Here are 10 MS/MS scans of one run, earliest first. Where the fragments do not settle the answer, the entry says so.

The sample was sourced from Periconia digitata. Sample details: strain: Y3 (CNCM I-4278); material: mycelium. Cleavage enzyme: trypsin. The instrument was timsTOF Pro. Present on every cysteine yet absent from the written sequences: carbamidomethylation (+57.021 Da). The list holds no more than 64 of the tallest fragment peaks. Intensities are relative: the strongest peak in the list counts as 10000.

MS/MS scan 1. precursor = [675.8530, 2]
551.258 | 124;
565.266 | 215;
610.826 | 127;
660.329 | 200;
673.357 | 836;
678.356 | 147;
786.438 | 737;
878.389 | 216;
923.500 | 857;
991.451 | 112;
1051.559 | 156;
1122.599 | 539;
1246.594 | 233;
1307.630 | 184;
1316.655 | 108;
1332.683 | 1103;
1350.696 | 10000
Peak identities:
673.357: y6
786.438: y7
923.500: y8
1051.559: y9
1122.599: y10
565.266: b5
678.356: b6
1350.696: parent
Sequence: EVAQHLGENVVR [90%]
Calculated mass: 1349.7052 Da; Bonds covered: 5 of 11; Order not fixed by the main ion series: E1-V2, G7-R12

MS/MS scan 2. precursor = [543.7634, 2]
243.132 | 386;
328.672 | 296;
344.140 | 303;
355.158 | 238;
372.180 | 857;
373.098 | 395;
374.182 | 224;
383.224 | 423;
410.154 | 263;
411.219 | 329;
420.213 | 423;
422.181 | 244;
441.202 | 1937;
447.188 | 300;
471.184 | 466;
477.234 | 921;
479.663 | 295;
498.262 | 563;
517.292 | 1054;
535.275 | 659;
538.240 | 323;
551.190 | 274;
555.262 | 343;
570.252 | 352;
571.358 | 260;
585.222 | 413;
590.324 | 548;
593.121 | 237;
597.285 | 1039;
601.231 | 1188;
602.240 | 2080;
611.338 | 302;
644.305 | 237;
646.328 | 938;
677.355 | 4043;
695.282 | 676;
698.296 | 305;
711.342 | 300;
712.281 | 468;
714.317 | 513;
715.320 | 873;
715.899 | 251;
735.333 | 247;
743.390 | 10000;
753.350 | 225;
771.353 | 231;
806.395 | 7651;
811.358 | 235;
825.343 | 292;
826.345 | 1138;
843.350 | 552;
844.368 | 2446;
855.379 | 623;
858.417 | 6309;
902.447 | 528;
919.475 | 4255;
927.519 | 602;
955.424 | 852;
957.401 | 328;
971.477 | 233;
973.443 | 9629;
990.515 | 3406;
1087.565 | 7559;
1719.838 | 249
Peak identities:
517.292: y4
646.328: y5
743.390: y6
858.417: y7
973.443: y8
344.140: b3
441.202: b4
698.296: b6
955.424: y8-H2O
355.158: internal PEQ
597.285: internal PEQLE
Sequence: IDDPEQLEK [99%]
Calculated mass: 1085.5241 Da; Bonds covered: 6 of 8; Order not fixed by the main ion series: L7-K9

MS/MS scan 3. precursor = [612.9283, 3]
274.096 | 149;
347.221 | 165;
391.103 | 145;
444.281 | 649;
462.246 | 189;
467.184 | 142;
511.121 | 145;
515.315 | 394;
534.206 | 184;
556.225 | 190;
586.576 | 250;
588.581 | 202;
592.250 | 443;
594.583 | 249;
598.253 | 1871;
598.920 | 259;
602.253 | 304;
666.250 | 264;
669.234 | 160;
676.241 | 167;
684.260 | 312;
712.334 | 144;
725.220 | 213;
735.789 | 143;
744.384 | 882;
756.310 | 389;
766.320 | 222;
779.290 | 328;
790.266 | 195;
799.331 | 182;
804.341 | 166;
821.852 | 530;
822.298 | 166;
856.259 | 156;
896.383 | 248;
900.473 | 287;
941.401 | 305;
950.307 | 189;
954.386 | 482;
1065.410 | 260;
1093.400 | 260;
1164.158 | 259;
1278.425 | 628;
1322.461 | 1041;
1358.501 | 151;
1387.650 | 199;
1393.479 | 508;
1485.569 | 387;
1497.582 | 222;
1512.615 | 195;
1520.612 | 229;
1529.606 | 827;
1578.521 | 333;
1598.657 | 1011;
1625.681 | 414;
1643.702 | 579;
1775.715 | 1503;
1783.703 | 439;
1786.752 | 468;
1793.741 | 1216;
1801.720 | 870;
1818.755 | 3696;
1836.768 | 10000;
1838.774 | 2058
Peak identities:
444.281: y4
515.315: y5
744.384: y7
900.473: y9
1529.606: y15
821.852: y16(2+)
712.334: b7
1093.400: b11
1322.461: b13
1393.479: b14
756.310: y15-H2O(2+)
1625.681: y16-NH3
462.246: b5-H2O
1836.768: parent
Sequence: GHLTAMTGDGVNDAPSLK, carrying an iron(III) ion in place of three protons (+52.911 Da) at an undetermined site [40%]

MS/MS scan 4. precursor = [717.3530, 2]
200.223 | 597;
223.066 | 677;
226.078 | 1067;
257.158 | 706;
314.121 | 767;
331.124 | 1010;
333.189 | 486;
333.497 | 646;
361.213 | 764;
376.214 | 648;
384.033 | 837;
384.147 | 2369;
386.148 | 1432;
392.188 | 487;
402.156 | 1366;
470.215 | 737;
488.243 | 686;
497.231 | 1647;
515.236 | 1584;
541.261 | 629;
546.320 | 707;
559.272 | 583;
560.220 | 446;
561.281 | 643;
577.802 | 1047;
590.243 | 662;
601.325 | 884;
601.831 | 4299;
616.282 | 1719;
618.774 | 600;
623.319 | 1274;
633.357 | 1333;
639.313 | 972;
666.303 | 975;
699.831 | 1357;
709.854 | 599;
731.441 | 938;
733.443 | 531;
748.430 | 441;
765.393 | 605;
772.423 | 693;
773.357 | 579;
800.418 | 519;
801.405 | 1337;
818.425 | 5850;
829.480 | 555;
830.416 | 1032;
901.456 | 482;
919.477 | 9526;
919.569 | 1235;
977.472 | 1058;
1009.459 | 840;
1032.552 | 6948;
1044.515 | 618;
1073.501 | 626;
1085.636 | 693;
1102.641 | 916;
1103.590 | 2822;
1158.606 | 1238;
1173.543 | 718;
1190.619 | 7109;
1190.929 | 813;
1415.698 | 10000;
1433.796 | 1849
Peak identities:
361.213: y3
818.425: y8
919.477: y9
1032.552: y10
1103.590: y11
1190.619: y12
331.124: b3
402.156: b4
515.236: b5
616.282: b6
1073.501: b11
800.418: y8-H2O
801.405: y8-NH3
901.456: y9-H2O
226.078: b2-H2O
384.147: b4-H2O
497.231: b5-H2O
Sequence: DQSAITGESLAVDK [90%]
Calculated mass: 1432.7046 Da; Bonds covered: 6 of 13; Order not fixed by the main ion series: D1-Q2, G7-A11, V12-K14

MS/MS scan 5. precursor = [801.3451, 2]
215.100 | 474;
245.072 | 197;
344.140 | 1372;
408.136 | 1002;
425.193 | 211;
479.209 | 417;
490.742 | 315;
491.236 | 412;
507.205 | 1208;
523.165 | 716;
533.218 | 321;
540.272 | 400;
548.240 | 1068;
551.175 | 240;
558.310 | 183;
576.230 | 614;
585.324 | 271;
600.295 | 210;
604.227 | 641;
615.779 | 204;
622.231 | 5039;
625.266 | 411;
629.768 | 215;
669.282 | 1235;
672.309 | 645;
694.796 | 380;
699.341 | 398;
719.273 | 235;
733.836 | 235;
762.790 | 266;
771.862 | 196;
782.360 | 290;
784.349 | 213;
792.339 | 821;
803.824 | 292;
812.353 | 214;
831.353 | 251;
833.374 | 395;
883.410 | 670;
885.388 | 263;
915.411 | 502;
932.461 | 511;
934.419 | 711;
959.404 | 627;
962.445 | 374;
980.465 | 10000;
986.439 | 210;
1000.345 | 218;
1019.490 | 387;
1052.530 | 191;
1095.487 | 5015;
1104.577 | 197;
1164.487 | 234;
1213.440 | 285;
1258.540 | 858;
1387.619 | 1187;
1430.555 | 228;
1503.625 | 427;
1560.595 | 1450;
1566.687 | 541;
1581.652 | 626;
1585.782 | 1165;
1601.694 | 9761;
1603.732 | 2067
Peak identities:
669.282: y5
782.360: y6
883.410: y7
980.465: y8
490.742: y8(2+)
1095.487: y9
548.240: y9(2+)
1258.540: y10
629.768: y10(2+)
1387.619: y11
215.100: b2
344.140: b3
507.205: b4
622.231: b5
719.273: b6
962.445: y8-H2O
604.227: b5-H2O
915.411: b8-H2O
479.209: a4
792.339: parent-H2O(2+)
1601.694: parent
408.136: internal DEY
523.165: internal DEYD
Sequence: VDEYDPTIEDSYR [99%]
Calculated mass: 1600.6893 Da; Bonds covered: 7 of 12; Order not fixed by the main ion series: V1-D2, E9-R13

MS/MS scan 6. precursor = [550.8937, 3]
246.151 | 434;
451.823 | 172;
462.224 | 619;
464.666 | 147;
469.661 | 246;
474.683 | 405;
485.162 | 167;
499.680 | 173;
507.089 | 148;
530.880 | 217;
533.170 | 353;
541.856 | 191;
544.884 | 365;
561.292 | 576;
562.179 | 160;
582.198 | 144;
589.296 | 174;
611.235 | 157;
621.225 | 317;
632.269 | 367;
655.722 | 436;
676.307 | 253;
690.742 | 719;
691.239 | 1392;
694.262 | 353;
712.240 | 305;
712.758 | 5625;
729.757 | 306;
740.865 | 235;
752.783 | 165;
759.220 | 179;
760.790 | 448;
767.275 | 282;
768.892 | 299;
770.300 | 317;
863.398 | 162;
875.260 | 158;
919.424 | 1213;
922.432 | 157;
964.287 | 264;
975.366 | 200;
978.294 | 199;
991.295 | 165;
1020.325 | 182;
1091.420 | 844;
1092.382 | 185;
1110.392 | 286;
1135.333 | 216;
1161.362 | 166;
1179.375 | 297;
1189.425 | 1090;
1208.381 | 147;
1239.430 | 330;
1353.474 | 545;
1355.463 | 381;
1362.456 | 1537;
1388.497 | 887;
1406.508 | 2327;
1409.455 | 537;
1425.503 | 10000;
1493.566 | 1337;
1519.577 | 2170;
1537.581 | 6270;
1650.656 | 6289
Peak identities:
462.224: y4
561.292: y5
919.424: y8
1353.474: y11
451.823: y11(3+)
712.758: y12(2+)
1537.581: y13
975.366: b8
1189.425: b10
1406.508: y12-H2O
1519.577: y13-H2O
760.790: y13-NH3(2+)
694.262: b12-H2O(2+)
544.884: parent-H2O(3+)
1650.656: parent
Sequence: ILADEHGWDVTDAR plus an iron(III) ion in place of three protons (+52.911 Da), site not determined [90%]

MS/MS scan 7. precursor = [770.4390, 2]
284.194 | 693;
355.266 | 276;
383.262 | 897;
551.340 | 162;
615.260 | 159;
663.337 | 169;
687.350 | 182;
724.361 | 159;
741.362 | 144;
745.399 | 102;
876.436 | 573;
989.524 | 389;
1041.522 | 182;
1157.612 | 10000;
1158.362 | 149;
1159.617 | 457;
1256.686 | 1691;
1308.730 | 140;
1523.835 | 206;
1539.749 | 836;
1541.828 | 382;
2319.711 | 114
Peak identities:
663.337: y6
876.436: y8
989.524: y9
1157.612: y11
1256.686: y12
284.194: b3
383.262: b4
Sequence: GLLVPAINVNDSVTK [90%]
Calculated mass: 1538.8668 Da; Bonds covered: 5 of 14; Order not fixed by the main ion series: G1-L3, P5-A6, N8-V9, N10-K15

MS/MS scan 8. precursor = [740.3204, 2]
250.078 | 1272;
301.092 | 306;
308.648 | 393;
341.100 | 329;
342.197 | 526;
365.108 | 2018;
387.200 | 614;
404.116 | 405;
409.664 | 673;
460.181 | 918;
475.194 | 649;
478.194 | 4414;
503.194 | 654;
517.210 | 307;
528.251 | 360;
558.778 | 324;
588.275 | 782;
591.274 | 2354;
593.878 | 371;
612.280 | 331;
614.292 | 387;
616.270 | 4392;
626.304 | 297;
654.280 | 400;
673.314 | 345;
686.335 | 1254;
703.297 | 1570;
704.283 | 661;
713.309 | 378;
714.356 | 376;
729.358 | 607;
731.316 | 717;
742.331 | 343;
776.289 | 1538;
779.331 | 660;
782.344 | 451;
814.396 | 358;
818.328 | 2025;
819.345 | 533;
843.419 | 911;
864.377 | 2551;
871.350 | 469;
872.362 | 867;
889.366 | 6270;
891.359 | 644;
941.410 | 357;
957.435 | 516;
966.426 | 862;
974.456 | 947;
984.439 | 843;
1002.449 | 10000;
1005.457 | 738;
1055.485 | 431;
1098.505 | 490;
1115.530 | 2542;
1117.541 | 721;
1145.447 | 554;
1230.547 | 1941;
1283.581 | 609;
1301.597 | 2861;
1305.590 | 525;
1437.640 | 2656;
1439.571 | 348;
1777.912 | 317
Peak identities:
365.108: y3
478.194: y4
591.274: y5
864.377: y8
517.210: b4
616.270: b5
703.297: b6
818.328: b7
889.366: b8
1002.449: b9
1115.530: b10
1230.547: b11
1301.597: b12
460.181: y4-H2O
871.350: b8-H2O
984.439: b9-H2O
1098.505: b10-NH3
1283.581: b12-H2O
588.275: a5
974.456: a9
731.316: parent-H2O(2+)
342.197: internal ILD
Sequence: ICDQVSDAILDAC [99%]
Calculated mass: 1478.6381 Da; Bonds covered: 9 of 12; Order not fixed by the main ion series: I1-Q4

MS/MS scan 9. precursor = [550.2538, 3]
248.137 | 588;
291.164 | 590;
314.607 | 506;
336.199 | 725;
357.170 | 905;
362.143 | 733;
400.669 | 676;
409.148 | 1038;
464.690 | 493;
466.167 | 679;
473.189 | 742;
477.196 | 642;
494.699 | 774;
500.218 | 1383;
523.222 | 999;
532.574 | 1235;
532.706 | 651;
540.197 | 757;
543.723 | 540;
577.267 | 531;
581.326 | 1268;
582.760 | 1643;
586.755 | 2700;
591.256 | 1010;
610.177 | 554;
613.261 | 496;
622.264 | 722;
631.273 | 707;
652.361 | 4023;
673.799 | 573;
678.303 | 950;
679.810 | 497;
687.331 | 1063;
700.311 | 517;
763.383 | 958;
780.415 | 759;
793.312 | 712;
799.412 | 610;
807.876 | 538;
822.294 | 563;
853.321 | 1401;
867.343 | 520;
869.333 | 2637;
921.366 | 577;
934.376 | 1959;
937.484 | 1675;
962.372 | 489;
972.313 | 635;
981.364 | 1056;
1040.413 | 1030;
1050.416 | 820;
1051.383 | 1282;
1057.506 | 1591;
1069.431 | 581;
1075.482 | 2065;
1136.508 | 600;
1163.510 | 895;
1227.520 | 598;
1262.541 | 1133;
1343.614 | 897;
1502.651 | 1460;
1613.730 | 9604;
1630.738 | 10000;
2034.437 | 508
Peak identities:
581.326: y5
291.164: y5(2+)
652.361: y6
780.415: y7
962.372: y8
1075.482: y9
687.331: y12(2+)
869.333: b7
1502.651: b13
763.383: y7-NH3
473.189: y8-NH3(2+)
586.755: y10-NH3(2+)
622.264: y11-NH3(2+)
678.303: y12-H2O(2+)
1050.416: b9-H2O
1051.383: b9-NH3
1163.510: b10-H2O
248.137: a2
Sequence: QFIANLEQALYASK with an iron(III) ion in place of three protons (+52.911 Da); the site is not settled [90%]

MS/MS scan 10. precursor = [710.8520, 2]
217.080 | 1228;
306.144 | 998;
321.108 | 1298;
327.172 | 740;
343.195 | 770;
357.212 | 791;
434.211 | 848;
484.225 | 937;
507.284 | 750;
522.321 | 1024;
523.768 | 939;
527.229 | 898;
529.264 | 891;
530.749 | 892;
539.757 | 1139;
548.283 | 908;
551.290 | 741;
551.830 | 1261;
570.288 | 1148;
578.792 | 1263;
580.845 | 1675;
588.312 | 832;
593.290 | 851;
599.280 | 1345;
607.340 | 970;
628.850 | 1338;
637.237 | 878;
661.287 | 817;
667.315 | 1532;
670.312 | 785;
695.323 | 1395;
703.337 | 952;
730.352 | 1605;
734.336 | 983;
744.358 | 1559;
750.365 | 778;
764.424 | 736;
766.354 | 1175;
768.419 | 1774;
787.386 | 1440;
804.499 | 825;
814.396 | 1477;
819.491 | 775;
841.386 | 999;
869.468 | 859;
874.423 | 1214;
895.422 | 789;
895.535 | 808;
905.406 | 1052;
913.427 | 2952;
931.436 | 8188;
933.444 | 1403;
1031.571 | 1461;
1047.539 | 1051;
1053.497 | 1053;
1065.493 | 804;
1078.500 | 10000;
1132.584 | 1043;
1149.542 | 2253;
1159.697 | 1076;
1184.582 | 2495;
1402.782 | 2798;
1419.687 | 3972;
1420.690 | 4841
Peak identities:
787.386: y7
874.423: y8
931.436: y9
1078.500: y10
539.757: y10(2+)
1149.542: y11
343.195: b4
1184.582: b12
913.427: y9-H2O
530.749: y10-H2O(2+)
1420.690: parent
Sequence: GTIAFGSGLHGWAF [90%]
Calculated mass: 1419.6935 Da; Bonds covered: 6 of 13; Order not fixed by the main ion series: G1-I3, G8-W12, A13-F14